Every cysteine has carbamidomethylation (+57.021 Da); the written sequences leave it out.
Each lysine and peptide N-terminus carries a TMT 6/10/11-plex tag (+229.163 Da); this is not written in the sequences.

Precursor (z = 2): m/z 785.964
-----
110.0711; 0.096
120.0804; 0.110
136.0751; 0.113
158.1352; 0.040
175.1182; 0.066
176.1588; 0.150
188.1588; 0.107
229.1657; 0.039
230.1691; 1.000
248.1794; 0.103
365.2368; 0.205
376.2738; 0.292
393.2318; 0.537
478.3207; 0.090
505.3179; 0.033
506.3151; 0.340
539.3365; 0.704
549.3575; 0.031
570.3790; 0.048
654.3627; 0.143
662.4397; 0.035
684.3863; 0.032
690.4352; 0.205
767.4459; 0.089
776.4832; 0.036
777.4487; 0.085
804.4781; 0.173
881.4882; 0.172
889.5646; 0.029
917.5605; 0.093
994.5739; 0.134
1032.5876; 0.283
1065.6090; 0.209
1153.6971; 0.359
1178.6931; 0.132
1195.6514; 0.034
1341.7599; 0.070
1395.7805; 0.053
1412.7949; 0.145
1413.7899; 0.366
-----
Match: YIALNLDYK (very high, 99%)
Mods: only the fixed ones; Formula: C69[13C]8H121N13[15N]2O19; Calculated mass: 1569.9172 Da; Share of listed intensity explained: 74%; Backbone bonds with an ion: 8 of 8; Protein match: ADF-H domain-containing protein (NEMVEDRAFT_v1g236923, A7S4X7); Taxon: Nematostella vectensis; Observed mass: 1569.913 Da; Order not fixed by the main ion series: none
What each peak is: whole tag = 230.17; y2 = 539.34; b1 = 393.23; b2 = 506.32; y1 = 376.27; b7 = 1032.59; y7 = 1065.61; b4 = 690.44; a1 = 365.24; b5 = 804.48; y5 = 881.49; y3 = 654.36; y6 = 994.57; y8 = 1178.69; Imm-Y = 136.08; b6 = 917.56; a2 = 478.32; y4 = 767.45; p-NH3²⁺ = 777.45; a5 = 776.48; a4 = 662.44; b8 = 1195.65; a3 = 549.36; a6 = 889.56

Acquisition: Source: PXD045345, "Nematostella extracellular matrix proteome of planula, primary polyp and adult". Sample organism: Nematostella vectensis. The sample: material: decellularized mesoglea (extracellular matrix). Proteins were cut into peptides with trypsin. What were the spectra measured on? Q Exactive.